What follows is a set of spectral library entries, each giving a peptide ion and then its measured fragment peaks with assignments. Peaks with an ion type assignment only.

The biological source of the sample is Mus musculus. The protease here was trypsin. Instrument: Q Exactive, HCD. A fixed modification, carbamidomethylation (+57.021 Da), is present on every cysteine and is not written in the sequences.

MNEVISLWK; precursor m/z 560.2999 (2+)
[
84.045,68 <immonium E-H2O>
84.082,73 <immonium K-NH3>
86.097,999 <immonium L/I>
102.056,135 <immonium E>
104.054,707 <immonium M>
129.103,125 <y1-H2O>
147.113,138 <y1>
159.092,126 <immonium W>
183.113,36 <int. IS-H2O>
185.165,185 <int. VI-CO>
201.124,126 <int. IS>
213.160,219 <int. VI>
229.065,67 <b2-NH3>
244.093,63 <int. NE>
246.091,204 <b2>
333.193,237 <y2>
343.161,73 <int. NEV>
358.104,45 <b3-NH3>
375.135,70 <b3>
533.309,174 <y4>
646.389,233 <y5>
745.457,66 <y6>
874.493,51 <y7>
988.539,73 <y8>
]
P(correct): 99%

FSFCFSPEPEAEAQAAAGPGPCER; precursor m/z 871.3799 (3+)
[
199.108,39 <int. PE-CO>
200.103,108 <int. AQ>
201.087,56 <int. EA>
227.103,152 <int. PE>
235.107,51 <b2>
271.139,62 <int. AQA>
298.140,104 <int. PEA>
308.106,56 <int. FC>
358.163,171 <y6(2+)>
364.166,80 <b3-H2O>
377.128,38 <int. SFC-H2O>
386.673,52 <y7(2+)>
395.139,56 <int. SFC>
427.184,163 <int. EPEA>
453.200,38 <int. PEPE>
498.221,62 <int. PEAEA>
514.214,50 <a4>
542.202,91 <b4>
548.252,39 <y11-H2O(2+)>
561.244,131 <y4>
618.267,118 <y5>
626.280,125 <int. PEAEAQ>
653.281,91 <int. PEPEAE>
661.277,56 <a5>
671.267,56 <b5-H2O>
689.276,105 <b5>
698.294,65 <y6-NH3>
715.318,661 <y6>
772.340,999 <y7>
776.303,98 <b6>
796.859,42 <y16-H2O(2+)>
805.859,41 <y16(2+)>
806.367,47 <y16(2+) isotope>
843.376,557 <y8>
914.414,468 <y9>
985.449,301 <y10>
1002.401,193 <b8>
1096.481,59 <y11-NH3>
1113.513,148 <y11>
1184.547,81 <y12>
1228.496,45 <b10>
1299.537,54 <b11>
1428.575,59 <b12>
1499.623,44 <b13>
]
P(correct): 99%